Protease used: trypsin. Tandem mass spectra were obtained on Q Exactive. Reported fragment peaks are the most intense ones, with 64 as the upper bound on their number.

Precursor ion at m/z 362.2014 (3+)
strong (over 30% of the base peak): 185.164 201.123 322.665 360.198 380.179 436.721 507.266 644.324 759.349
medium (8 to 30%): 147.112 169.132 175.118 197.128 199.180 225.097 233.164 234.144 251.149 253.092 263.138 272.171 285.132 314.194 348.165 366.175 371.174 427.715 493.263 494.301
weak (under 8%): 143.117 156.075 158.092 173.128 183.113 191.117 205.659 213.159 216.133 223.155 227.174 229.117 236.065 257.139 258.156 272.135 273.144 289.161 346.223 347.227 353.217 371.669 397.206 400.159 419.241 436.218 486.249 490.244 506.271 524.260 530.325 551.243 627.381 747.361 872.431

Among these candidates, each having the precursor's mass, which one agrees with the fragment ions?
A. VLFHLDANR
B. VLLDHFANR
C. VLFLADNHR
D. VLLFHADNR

The answer is B, VLLDHFANR.

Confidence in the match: confident, 99%
Ion assignments: {"y1-NH3": 158.092, "y1": 175.118, "a2": 185.164, "internal-LL-CO": 199.180, "internal-LD-CO": 201.123, "b2": 213.159, "internal-DH-CO": 225.097, "internal-LL": 227.174, "internal-LD": 229.117, "internal-DH": 253.092, "internal-HF-CO": 257.139, "y2-NH3": 272.135, "internal-HF": 285.132, "y2": 289.161, "y5++": 322.665, "y3": 360.198, "internal-LDH": 366.175, "y6-H2O++": 371.174, "y6-NH3++": 371.669, "y6++": 380.179, "internal-DHF": 400.159, "y7-H2O++": 427.715, "y7++": 436.721, "y8++": 493.263, "y4": 507.266, "y5": 644.324, "y6": 759.349, "y7": 872.431}